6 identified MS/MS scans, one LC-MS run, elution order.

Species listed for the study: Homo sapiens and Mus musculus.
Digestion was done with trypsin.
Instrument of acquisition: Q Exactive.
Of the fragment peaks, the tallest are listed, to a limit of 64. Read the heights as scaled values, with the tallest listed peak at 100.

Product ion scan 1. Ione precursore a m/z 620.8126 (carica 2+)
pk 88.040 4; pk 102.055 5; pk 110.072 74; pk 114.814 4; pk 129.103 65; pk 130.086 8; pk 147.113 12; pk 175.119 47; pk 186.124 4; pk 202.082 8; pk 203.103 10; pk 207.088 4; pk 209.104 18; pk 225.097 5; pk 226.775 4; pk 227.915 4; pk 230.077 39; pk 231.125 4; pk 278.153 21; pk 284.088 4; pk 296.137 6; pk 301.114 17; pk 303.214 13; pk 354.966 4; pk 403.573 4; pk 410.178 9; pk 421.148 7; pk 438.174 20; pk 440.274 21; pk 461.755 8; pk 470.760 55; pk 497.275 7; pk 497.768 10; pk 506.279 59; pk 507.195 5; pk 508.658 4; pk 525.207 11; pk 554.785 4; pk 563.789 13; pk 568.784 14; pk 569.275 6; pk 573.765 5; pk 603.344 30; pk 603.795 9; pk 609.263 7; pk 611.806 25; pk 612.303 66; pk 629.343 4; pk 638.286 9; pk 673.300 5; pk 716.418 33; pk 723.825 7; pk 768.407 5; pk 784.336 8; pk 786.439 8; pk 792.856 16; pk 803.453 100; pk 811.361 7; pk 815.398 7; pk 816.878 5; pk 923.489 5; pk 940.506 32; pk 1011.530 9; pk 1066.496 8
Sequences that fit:
#1 NDAHSLYHKR: 99%
Bonds covered: 9 of 9 | Precursor neutral mass: 1239.611 Da
Identified fragments:
pk 88.040 4 D immonium; pk 102.055 5 unassigned; pk 110.072 74 H immonium; pk 114.814 4 unassigned; pk 129.103 65 unassigned; pk 130.086 8 unassigned; pk 147.113 12 unassigned; pk 175.119 47 y1; pk 186.124 4 unassigned; pk 202.082 8 a2; pk 203.103 10 unassigned; pk 207.088 4 int HS-H2O; pk 209.104 18 int AH; pk 225.097 5 int HS; pk 226.775 4 unassigned; pk 227.915 4 unassigned; pk 230.077 39 b2; pk 231.125 4 unassigned; pk 278.153 21 unassigned; pk 284.088 4 b3-NH3; pk 296.137 6 int AHS; pk 301.114 17 b3; pk 303.214 13 y2; pk 354.966 4 unassigned; pk 403.573 4 unassigned; pk 410.178 9 a4; pk 421.148 7 b4-NH3; pk 438.174 20 b4; pk 440.274 21 y3; pk 461.755 8 y7-H2O++; pk 470.760 55 y7++; pk 497.275 7 y8-H2O++; pk 497.768 10 y8-NH3++; pk 506.279 59 y8++; pk 507.195 5 b5-H2O; pk 508.658 4 unassigned; pk 525.207 11 b5; pk 554.785 4 y9-H2O++; pk 563.789 13 y9++; pk 568.784 14 unassigned; pk 569.275 6 unassigned; pk 573.765 5 unassigned; pk 603.344 30 y4; pk 603.795 9 unassigned; pk 609.263 7 unassigned; pk 611.806 25 prec-H2O++; pk 612.303 66 prec-NH3++; pk 629.343 4 unassigned; pk 638.286 9 b6; pk 673.300 5 unassigned; pk 716.418 33 y5; pk 723.825 7 unassigned; pk 768.407 5 unassigned; pk 784.336 8 b7-NH3; pk 786.439 8 y6-NH3; pk 792.856 16 unassigned; pk 803.453 100 y6; pk 811.361 7 unassigned; pk 815.398 7 unassigned; pk 816.878 5 unassigned; pk 923.489 5 y7-NH3; pk 940.506 32 y7; pk 1011.530 9 y8; pk 1066.496 8 b9

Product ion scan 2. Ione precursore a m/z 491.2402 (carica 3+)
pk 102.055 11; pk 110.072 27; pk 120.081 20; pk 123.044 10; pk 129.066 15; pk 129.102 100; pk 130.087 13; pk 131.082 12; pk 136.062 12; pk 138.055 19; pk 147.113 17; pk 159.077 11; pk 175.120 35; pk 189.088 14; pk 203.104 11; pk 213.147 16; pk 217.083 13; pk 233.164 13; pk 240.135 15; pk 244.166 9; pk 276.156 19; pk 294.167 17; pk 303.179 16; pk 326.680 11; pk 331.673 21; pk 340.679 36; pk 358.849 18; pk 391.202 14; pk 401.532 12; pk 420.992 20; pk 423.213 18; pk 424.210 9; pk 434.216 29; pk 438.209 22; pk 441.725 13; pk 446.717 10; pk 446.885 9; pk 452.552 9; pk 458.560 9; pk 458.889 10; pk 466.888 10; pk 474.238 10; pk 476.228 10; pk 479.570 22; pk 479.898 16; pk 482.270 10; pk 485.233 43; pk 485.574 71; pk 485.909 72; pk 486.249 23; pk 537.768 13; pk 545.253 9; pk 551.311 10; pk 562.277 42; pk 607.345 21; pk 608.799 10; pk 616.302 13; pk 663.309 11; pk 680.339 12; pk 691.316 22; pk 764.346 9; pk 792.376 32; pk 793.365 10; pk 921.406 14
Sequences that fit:
#1 RHEKETEQMQR: 99%
Bonds covered: 9 of 10 | Precursor neutral mass: 1470.699 Da
Identified fragments:
pk 102.055 11 E immonium; pk 110.072 27 H immonium; pk 120.081 20 unassigned; pk 123.044 10 unassigned; pk 129.066 15 unassigned; pk 129.102 100 unassigned; pk 130.087 13 unassigned; pk 131.082 12 unassigned; pk 136.062 12 unassigned; pk 138.055 19 unassigned; pk 147.113 17 unassigned; pk 159.077 11 unassigned; pk 175.120 35 y1; pk 189.088 14 unassigned; pk 203.104 11 b3-H2O++; pk 213.147 16 unassigned; pk 217.083 13 unassigned; pk 233.164 13 unassigned; pk 240.135 15 unassigned; pk 244.166 9 unassigned; pk 276.156 19 b4++; pk 294.167 17 b2; pk 303.179 16 y2; pk 326.680 11 unassigned; pk 331.673 21 b5-H2O++; pk 340.679 36 b5++; pk 358.849 18 unassigned; pk 391.202 14 b6++; pk 401.532 12 unassigned; pk 420.992 20 unassigned; pk 423.213 18 b3; pk 424.210 9 unassigned; pk 434.216 29 y3; pk 438.209 22 unassigned; pk 441.725 13 unassigned; pk 446.717 10 b7-H2O++; pk 446.885 9 unassigned; pk 452.552 9 unassigned; pk 458.560 9 unassigned; pk 458.889 10 unassigned; pk 466.888 10 unassigned; pk 474.238 10 unassigned; pk 476.228 10 unassigned; pk 479.570 22 unassigned; pk 479.898 16 unassigned; pk 482.270 10 unassigned; pk 485.233 43 prec-H2O+++; pk 485.574 71 prec-NH3+++; pk 485.909 72 prec-NH3+++ isotope; pk 486.249 23 unassigned; pk 537.768 13 unassigned; pk 545.253 9 y4-NH3; pk 551.311 10 b4; pk 562.277 42 y4; pk 607.345 21 unassigned; pk 608.799 10 unassigned; pk 616.302 13 unassigned; pk 663.309 11 b5-NH3; pk 680.339 12 b5; pk 691.316 22 y5; pk 764.346 9 unassigned; pk 792.376 32 y6; pk 793.365 10 unassigned; pk 921.406 14 y7

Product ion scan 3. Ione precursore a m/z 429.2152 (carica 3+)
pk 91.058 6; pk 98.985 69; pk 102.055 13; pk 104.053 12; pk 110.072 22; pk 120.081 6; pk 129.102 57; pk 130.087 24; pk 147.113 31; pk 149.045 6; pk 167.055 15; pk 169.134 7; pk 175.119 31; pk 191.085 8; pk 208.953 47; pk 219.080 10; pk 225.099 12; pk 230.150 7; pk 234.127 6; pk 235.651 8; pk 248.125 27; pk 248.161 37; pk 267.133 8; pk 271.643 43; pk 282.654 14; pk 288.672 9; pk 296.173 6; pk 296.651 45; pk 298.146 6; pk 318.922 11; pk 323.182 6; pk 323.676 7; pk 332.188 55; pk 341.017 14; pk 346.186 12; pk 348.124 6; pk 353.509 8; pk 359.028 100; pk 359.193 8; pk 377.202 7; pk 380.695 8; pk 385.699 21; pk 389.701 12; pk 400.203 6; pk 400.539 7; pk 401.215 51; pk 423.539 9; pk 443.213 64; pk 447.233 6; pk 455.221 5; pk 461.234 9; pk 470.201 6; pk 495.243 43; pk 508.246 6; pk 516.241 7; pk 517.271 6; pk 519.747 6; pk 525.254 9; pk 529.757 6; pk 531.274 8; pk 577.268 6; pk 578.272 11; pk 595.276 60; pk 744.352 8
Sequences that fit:
#1 SHRNPVSMETK: 99%
Bonds covered: 9 of 10 | Precursor neutral mass: 1284.624 Da
Identified fragments:
pk 91.058 6 unassigned; pk 98.985 69 unassigned; pk 102.055 13 E immonium; pk 104.053 12 M immonium; pk 110.072 22 H immonium; pk 120.081 6 unassigned; pk 129.102 57 y1-H2O; pk 130.087 24 y1-NH3; pk 147.113 31 y1; pk 149.045 6 unassigned; pk 167.055 15 unassigned; pk 169.134 7 unassigned; pk 175.119 31 unassigned; pk 191.085 8 unassigned; pk 208.953 47 unassigned; pk 219.080 10 unassigned; pk 225.099 12 b2; pk 230.150 7 y2-H2O; pk 234.127 6 unassigned; pk 235.651 8 unassigned; pk 248.125 27 b4++; pk 248.161 37 y2; pk 267.133 8 unassigned; pk 271.643 43 unassigned; pk 282.654 14 unassigned; pk 288.672 9 unassigned; pk 296.173 6 unassigned; pk 296.651 45 b5++; pk 298.146 6 unassigned; pk 318.922 11 unassigned; pk 323.182 6 unassigned; pk 323.676 7 unassigned; pk 332.188 55 unassigned; pk 341.017 14 unassigned; pk 346.186 12 b6++; pk 348.124 6 int SME; pk 353.509 8 unassigned; pk 359.028 100 unassigned; pk 359.193 8 y3-H2O; pk 377.202 7 y3; pk 380.695 8 b7-H2O++; pk 385.699 21 unassigned; pk 389.701 12 b7++; pk 400.203 6 y10+++; pk 400.539 7 y10+++ isotope; pk 401.215 51 unassigned; pk 423.539 9 prec-NH3+++; pk 443.213 64 unassigned; pk 447.233 6 unassigned; pk 455.221 5 b8++; pk 461.234 9 unassigned; pk 470.201 6 unassigned; pk 495.243 43 b4; pk 508.246 6 y4; pk 516.241 7 unassigned; pk 517.271 6 unassigned; pk 519.747 6 b9++; pk 525.254 9 unassigned; pk 529.757 6 unassigned; pk 531.274 8 y9++; pk 577.268 6 y5-H2O; pk 578.272 11 unassigned; pk 595.276 60 y5; pk 744.352 8 unassigned

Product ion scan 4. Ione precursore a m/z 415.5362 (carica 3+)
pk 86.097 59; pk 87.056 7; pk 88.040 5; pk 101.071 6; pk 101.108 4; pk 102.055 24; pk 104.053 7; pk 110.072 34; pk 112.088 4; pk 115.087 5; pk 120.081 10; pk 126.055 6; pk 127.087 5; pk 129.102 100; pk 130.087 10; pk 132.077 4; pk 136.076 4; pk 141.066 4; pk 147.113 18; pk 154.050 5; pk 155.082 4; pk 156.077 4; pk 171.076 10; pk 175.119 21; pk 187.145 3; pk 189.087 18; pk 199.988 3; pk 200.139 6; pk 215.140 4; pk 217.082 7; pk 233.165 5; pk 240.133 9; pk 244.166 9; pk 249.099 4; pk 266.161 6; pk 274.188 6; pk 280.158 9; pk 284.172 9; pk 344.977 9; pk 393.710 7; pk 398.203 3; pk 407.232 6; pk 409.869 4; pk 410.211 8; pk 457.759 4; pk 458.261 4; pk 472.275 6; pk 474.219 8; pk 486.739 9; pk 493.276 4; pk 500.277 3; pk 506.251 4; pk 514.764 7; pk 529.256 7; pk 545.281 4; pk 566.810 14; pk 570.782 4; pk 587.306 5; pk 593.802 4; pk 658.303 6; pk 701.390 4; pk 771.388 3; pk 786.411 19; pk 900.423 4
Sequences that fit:
#1 SEKELENMHK: 99%
Bonds covered: 7 of 9 | Precursor neutral mass: 1243.587 Da
Identified fragments:
pk 86.097 59 L/I immonium; pk 87.056 7 N immonium; pk 88.040 5 unassigned; pk 101.071 6 unassigned; pk 101.108 4 K immonium; pk 102.055 24 E immonium; pk 104.053 7 M immonium; pk 110.072 34 H immonium; pk 112.088 4 unassigned; pk 115.087 5 unassigned; pk 120.081 10 unassigned; pk 126.055 6 unassigned; pk 127.087 5 unassigned; pk 129.102 100 y1-H2O; pk 130.087 10 y1-NH3; pk 132.077 4 unassigned; pk 136.076 4 unassigned; pk 141.066 4 unassigned; pk 147.113 18 y1; pk 154.050 5 unassigned; pk 155.082 4 unassigned; pk 156.077 4 unassigned; pk 171.076 10 unassigned; pk 175.119 21 unassigned; pk 187.145 3 unassigned; pk 189.087 18 a2; pk 199.988 3 unassigned; pk 200.139 6 unassigned; pk 215.140 4 unassigned; pk 217.082 7 b2; pk 233.165 5 unassigned; pk 240.133 9 unassigned; pk 244.166 9 unassigned; pk 249.099 4 unassigned; pk 266.161 6 y2-H2O; pk 274.188 6 unassigned; pk 280.158 9 unassigned; pk 284.172 9 y2; pk 344.977 9 unassigned; pk 393.710 7 unassigned; pk 398.203 3 unassigned; pk 407.232 6 unassigned; pk 409.869 4 unassigned; pk 410.211 8 unassigned; pk 457.759 4 unassigned; pk 458.261 4 unassigned; pk 472.275 6 unassigned; pk 474.219 8 b4; pk 486.739 9 unassigned; pk 493.276 4 unassigned; pk 500.277 3 unassigned; pk 506.251 4 y8-NH3++; pk 514.764 7 y8++; pk 529.256 7 y4; pk 545.281 4 unassigned; pk 566.810 14 unassigned; pk 570.782 4 unassigned; pk 587.306 5 b5; pk 593.802 4 unassigned; pk 658.303 6 y5; pk 701.390 4 unassigned; pk 771.388 3 y6; pk 786.411 19 unassigned; pk 900.423 4 y7

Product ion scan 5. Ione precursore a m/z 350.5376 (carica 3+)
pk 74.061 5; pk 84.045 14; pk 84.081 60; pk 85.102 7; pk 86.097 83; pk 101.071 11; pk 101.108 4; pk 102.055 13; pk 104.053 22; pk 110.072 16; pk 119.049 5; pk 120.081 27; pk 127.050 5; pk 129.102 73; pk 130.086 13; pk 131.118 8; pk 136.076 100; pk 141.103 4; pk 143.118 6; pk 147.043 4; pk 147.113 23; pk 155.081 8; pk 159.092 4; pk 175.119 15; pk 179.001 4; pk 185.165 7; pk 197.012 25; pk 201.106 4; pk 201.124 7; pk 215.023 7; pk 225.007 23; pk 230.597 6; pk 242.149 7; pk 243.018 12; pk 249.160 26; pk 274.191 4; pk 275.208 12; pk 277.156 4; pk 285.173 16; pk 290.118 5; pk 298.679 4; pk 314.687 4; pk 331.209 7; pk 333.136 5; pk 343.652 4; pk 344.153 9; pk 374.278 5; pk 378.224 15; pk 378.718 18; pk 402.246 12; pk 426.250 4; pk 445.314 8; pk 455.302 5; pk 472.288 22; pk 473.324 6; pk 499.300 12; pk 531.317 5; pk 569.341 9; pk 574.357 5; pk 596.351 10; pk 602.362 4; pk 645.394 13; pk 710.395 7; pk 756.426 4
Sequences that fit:
#1 YLQAEAVKK: 99%
Bonds covered: 7 of 8 | Precursor neutral mass: 1048.591 Da
Identified fragments:
pk 74.061 5 y1++; pk 84.045 14 E-H2O immonium; pk 84.081 60 K-NH3 immonium; pk 85.102 7 unassigned; pk 86.097 83 L/I immonium; pk 101.071 11 Q immonium; pk 101.108 4 K immonium; pk 102.055 13 E immonium; pk 104.053 22 unassigned; pk 110.072 16 unassigned; pk 119.049 5 unassigned; pk 120.081 27 unassigned; pk 127.050 5 unassigned; pk 129.102 73 y1-H2O; pk 130.086 13 y1-NH3; pk 131.118 8 unassigned; pk 136.076 100 Y immonium; pk 141.103 4 unassigned; pk 143.118 6 unassigned; pk 147.043 4 unassigned; pk 147.113 23 y1; pk 155.081 8 unassigned; pk 159.092 4 unassigned; pk 175.119 15 unassigned; pk 179.001 4 unassigned; pk 185.165 7 unassigned; pk 197.012 25 unassigned; pk 201.106 4 unassigned; pk 201.124 7 unassigned; pk 215.023 7 unassigned; pk 225.007 23 unassigned; pk 230.597 6 unassigned; pk 242.149 7 unassigned; pk 243.018 12 unassigned; pk 249.160 26 a2; pk 274.191 4 unassigned; pk 275.208 12 y2; pk 277.156 4 b2; pk 285.173 16 unassigned; pk 290.118 5 unassigned; pk 298.679 4 unassigned; pk 314.687 4 y6-NH3++; pk 331.209 7 unassigned; pk 333.136 5 unassigned; pk 343.652 4 unassigned; pk 344.153 9 unassigned; pk 374.278 5 y3; pk 378.224 15 y7-H2O++; pk 378.718 18 y7-NH3++; pk 402.246 12 unassigned; pk 426.250 4 unassigned; pk 445.314 8 y4; pk 455.302 5 unassigned; pk 472.288 22 unassigned; pk 473.324 6 unassigned; pk 499.300 12 unassigned; pk 531.317 5 unassigned; pk 569.341 9 unassigned; pk 574.357 5 y5; pk 596.351 10 unassigned; pk 602.362 4 unassigned; pk 645.394 13 y6; pk 710.395 7 unassigned; pk 756.426 4 y7-NH3
Probably co-isolated: VLKNPPAGVR, charge 3, m/z 350.89; its peaks: y1 175.119, y3 331.209, y4 402.246, y5 499.300, y6 596.351, y7 710.395

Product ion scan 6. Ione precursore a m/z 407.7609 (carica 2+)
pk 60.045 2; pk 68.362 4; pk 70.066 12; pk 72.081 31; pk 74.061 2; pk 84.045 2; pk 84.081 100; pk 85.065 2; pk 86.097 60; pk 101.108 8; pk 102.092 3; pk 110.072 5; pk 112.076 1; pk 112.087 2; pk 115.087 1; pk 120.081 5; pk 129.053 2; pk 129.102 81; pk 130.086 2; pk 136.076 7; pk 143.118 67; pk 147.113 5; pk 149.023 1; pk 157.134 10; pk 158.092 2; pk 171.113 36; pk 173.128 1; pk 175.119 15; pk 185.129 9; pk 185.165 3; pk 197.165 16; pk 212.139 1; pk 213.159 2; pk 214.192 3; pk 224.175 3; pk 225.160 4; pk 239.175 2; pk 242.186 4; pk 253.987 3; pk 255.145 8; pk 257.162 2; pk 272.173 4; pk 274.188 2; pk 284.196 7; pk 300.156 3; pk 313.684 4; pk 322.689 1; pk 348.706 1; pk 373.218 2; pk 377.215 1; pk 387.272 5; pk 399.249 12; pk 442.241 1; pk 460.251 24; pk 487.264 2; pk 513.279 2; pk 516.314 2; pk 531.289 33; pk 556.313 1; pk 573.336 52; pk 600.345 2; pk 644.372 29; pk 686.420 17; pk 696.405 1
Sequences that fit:
#1 KIGELVR: 99%
Bonds covered: 6 of 6 | Precursor neutral mass: 813.507 Da
Identified fragments:
pk 60.045 2 unassigned; pk 68.362 4 unassigned; pk 70.066 12 unassigned; pk 72.081 31 V immonium; pk 74.061 2 unassigned; pk 84.045 2 E-H2O immonium; pk 84.081 100 K-NH3 immonium; pk 85.065 2 unassigned; pk 86.097 60 L/I immonium; pk 101.108 8 a1; pk 102.092 3 unassigned; pk 110.072 5 unassigned; pk 112.076 1 unassigned; pk 112.087 2 R-NH3 immonium; pk 115.087 1 unassigned; pk 120.081 5 unassigned; pk 129.053 2 unassigned; pk 129.102 81 unassigned; pk 130.086 2 unassigned; pk 136.076 7 unassigned; pk 143.118 67 unassigned; pk 147.113 5 unassigned; pk 149.023 1 unassigned; pk 157.134 10 unassigned; pk 158.092 2 y1-NH3; pk 171.113 36 unassigned; pk 173.128 1 unassigned; pk 175.119 15 y1; pk 185.129 9 unassigned; pk 185.165 3 unassigned; pk 197.165 16 unassigned; pk 212.139 1 unassigned; pk 213.159 2 unassigned; pk 214.192 3 a2; pk 224.175 3 b2-H2O; pk 225.160 4 b2-NH3; pk 239.175 2 unassigned; pk 242.186 4 b2; pk 253.987 3 unassigned; pk 255.145 8 unassigned; pk 257.162 2 y2-NH3; pk 272.173 4 unassigned; pk 274.188 2 y2; pk 284.196 7 unassigned; pk 300.156 3 int IGE; pk 313.684 4 unassigned; pk 322.689 1 unassigned; pk 348.706 1 unassigned; pk 373.218 2 unassigned; pk 377.215 1 unassigned; pk 387.272 5 y3; pk 399.249 12 prec-NH3++; pk 442.241 1 unassigned; pk 460.251 24 unassigned; pk 487.264 2 unassigned; pk 513.279 2 unassigned; pk 516.314 2 y4; pk 531.289 33 unassigned; pk 556.313 1 y5-NH3; pk 573.336 52 y5; pk 600.345 2 unassigned; pk 644.372 29 unassigned; pk 686.420 17 y6; pk 696.405 1 unassigned
Probably co-isolated: AVLASTPR, charge 2, m/z 407.74; its peaks: b2 171.113, y2 272.173, b3 284.196, y3 373.218, y4 460.251, y5 531.289, y6 644.372